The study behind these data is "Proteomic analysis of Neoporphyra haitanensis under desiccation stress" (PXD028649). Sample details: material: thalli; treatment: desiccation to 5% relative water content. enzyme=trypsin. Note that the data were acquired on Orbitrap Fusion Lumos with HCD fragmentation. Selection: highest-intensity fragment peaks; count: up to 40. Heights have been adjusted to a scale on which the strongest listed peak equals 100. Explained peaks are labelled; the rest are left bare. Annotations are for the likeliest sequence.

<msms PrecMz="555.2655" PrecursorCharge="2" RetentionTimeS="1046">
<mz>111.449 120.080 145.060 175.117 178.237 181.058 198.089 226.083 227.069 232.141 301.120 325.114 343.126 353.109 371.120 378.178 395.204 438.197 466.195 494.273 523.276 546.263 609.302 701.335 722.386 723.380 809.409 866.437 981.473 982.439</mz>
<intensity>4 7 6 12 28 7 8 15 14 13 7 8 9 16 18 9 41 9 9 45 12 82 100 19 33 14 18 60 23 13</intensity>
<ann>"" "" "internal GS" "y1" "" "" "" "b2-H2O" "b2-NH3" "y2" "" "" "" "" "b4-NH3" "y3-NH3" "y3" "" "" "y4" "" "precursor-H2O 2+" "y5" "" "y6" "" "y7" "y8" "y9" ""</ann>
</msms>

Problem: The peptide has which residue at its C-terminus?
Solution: Arginine (R)

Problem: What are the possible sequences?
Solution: QDGSIDVYGR - 0.99

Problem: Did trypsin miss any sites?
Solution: Zero.

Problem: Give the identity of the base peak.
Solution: For m/z 609.302, the assignment is y5: the last 5 residues (DVYGR), charge 1+.

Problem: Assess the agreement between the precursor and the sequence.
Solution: The calculated m/z is 555.2647, so the error is +1.4 ppm.